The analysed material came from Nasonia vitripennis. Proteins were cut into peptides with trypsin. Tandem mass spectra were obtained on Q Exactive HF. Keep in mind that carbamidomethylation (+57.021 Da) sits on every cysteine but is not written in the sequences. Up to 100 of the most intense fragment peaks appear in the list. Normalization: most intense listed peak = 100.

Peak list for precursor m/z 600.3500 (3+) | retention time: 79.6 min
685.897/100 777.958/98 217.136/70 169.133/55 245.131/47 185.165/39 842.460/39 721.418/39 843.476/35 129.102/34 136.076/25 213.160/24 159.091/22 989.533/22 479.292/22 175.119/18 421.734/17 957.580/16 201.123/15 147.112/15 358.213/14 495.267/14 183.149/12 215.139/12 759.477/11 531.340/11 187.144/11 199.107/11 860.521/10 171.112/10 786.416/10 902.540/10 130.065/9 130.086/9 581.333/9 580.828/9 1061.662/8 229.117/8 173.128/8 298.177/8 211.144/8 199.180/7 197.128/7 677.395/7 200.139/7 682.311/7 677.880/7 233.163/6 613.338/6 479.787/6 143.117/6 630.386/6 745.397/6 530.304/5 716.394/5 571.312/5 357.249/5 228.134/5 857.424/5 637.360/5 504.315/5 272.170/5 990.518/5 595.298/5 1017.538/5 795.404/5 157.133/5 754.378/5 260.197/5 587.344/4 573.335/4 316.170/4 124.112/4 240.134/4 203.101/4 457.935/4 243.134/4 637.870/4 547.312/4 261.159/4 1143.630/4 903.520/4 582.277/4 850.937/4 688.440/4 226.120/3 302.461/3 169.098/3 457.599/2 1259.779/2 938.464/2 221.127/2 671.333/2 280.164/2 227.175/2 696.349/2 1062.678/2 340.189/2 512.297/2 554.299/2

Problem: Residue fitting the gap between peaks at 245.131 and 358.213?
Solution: The gap amounts to 113.082; the matching residue is leucine or isoleucine (L/I) at residue mass 113.084.

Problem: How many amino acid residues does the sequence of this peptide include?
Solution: Residues: 16.

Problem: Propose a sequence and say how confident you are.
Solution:
- IMLAPLTTVGNLPFRR (0.99)

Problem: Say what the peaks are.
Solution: y1 at 175.119 | y8^2 at 479.787 | y9^2 at 530.304 | y10^2 at 580.828 | y12^2 at 685.897 | y13^2 at 721.418 | y14^2 at 777.958 | y15^2 at 843.476 | b2 at 245.131 | b3 at 358.213 | y7-NH3 at 842.460 | y7-NH3^2 at 421.734 | y10-NH3 at 1143.630 | a2 at 217.136 | int. AP at 169.098 | int. TV-CO at 173.128 | int. PL-CO at 183.149 | int. LT-CO at 187.144 | int. LT-H2O at 197.128 | int. NL-CO at 200.139 | int. TV at 201.123 | int. TT at 203.101 | int. PL at 211.144 | int. LT at 215.139 | int. NL at 228.134 | int. MLA at 316.170 | y10^2 13C at 581.333

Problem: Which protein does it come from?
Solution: tRNA-dihydrouridine(47) synthase [NAD(P)(+)] (A0A7M7Q619), residues 292 to 307.

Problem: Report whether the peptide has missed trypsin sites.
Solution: The missed-cleavage count is 1, with no cut after R15.

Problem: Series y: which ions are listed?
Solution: y1, y8, y9, y10, y12, y13, y14 and y15.